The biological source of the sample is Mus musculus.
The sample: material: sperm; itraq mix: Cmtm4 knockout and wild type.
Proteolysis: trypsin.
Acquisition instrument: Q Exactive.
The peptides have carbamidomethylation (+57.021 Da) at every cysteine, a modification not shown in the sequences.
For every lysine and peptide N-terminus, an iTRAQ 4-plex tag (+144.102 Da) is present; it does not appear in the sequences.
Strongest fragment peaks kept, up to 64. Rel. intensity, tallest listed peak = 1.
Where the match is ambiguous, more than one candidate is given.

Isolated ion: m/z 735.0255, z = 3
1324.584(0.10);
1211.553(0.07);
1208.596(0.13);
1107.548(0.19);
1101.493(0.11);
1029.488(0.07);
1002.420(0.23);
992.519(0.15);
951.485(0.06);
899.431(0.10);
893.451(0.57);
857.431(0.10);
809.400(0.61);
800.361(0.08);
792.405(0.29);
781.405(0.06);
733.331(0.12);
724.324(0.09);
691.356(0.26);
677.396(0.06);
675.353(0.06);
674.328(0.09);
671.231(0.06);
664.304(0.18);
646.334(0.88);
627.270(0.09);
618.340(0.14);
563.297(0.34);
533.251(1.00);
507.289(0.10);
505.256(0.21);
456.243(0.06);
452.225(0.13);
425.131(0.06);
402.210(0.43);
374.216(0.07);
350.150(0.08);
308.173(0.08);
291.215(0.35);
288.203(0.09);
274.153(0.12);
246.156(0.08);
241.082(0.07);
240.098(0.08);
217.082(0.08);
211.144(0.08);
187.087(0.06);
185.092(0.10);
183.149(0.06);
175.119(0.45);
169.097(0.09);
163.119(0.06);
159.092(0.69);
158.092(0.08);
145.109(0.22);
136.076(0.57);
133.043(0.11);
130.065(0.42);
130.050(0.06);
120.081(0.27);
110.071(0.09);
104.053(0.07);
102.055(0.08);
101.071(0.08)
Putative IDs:
1) EQMIYWTDVTTQGSMIR, confident
Mods: only the fixed ones
Precursor error: -1.1 ppm
Share of listed intensity explained: 68%
Cleavages seen: 14 of 16
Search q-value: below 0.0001
Protein match: Prolow-density lipoprotein receptor-related protein 1 (Lrp1, Q91ZX7)
Position in protein: 3069-3085
Residues the ladder does not order: G13-M15
Fragment ions:
175.119,y1+
288.203,y2+
563.297,y5+
691.356,y6+
792.405,y7+
893.451,y8+
992.519,y9+
1107.548,y10+
1208.596,y11+
274.153,b1+
402.210,b2+
533.251,b3+
646.334,b4+
809.400,b5+
1211.553,b8+
158.092,y1-NH3+
674.328,y6-NH3+
246.156,a1+
374.216,a2+
505.256,a3+
618.340,a4+
781.405,a5+
217.082,int. TD
350.150,int. YW
101.071,Imm-Q
102.055,Imm-E
104.053,Imm-M
136.076,Imm-Y
159.092,Imm-W
145.109,cleaved tag